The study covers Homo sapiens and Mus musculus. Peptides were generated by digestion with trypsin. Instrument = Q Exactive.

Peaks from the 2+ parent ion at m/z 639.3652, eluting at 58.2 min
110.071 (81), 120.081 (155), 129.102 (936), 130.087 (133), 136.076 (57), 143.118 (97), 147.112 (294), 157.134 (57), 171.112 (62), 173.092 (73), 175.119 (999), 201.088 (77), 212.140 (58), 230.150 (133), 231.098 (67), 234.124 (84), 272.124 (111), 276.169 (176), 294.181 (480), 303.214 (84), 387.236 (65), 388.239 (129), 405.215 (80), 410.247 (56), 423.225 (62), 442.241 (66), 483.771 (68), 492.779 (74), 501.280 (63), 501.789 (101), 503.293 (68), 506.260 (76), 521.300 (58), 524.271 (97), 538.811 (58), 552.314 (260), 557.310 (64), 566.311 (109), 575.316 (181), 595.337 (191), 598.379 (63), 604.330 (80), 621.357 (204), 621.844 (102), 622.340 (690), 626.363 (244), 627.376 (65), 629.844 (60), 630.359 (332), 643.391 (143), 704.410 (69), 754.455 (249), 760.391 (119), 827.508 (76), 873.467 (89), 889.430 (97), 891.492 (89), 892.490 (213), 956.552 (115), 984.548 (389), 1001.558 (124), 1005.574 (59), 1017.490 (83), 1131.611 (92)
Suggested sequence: AVRDALKTEFK, 0.99
Elemental formula: C57H96N16O17; Monoisotopic mass: 1276.7139 Da; Precursor error: +1.5 ppm; Matched intensity: 46%; Bonds covered: 7 of 10; Residues whose order the peaks leave open: A1-V2, R3-D4, A5-L6
Peak identities:
120.081,imm. F
129.102,y1-H2O+
130.087,y1-NH3+
143.118,a2+
147.112,y1+
171.112,b2+
276.169,y2-H2O+
294.181,y2+
405.215,y3-H2O+
423.225,y3+
442.241,b4+
483.771,b9-H2O++
492.779,b9++
506.260,y4-H2O+
524.271,y4+
557.310,b10-H2O++
566.311,b10++
595.337,y10-NH3++
626.363,b6+
630.359,parent-H2O++
754.455,b7+
956.552,a9+
984.548,b9+
1131.611,b10+